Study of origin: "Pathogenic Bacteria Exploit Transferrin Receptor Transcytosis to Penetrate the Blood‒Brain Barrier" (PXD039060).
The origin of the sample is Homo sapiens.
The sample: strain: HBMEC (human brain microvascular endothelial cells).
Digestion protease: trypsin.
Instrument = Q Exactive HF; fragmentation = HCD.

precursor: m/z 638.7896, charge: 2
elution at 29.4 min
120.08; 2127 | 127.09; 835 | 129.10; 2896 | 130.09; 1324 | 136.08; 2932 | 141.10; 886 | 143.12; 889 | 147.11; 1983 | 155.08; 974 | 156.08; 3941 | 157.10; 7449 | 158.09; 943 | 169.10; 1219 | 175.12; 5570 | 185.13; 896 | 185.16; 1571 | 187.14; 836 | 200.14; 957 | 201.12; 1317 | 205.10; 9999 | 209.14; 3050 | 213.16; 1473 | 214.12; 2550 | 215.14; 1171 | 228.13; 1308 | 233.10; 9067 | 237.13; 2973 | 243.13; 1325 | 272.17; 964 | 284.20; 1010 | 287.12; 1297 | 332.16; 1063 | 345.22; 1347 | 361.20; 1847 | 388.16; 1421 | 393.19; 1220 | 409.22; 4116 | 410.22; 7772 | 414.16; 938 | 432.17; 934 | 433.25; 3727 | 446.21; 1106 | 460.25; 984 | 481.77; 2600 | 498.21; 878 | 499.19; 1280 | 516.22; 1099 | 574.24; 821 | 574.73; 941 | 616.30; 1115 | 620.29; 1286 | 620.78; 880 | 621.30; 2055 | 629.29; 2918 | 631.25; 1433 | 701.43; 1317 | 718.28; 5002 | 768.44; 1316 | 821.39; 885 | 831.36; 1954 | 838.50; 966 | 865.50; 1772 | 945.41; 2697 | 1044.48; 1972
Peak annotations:
156.08: y1 +H
287.12: y2 +M
388.16: y3 +T
516.22: y4 +Q
631.25: y5 +D
718.28: y6 +S
831.36: y7 +I
945.41: y8 +N
1044.48: y9 +V
233.10: b2 +TM
332.16: b3 +V
446.21: b4 +N
498.21: y4-18
499.19: y4-17
629.29: b6-17
205.10: a2
432.17: internal-SDQT
Possible sequences:
- TMVNISDQTMH: 0.99
Modifications: none
Explained intensity: 35%
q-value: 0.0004
Protein: Pleckstrin homology domain-containing family A member 5 (PLEKHA5, Q9HAU0)
Position in protein: 529-539
Protein's organism: Homo sapiens
Observed mass: 1275.565 Da
Cleavage: one end was not made by the enzyme
Order not fixed by the main ion series: T1-M2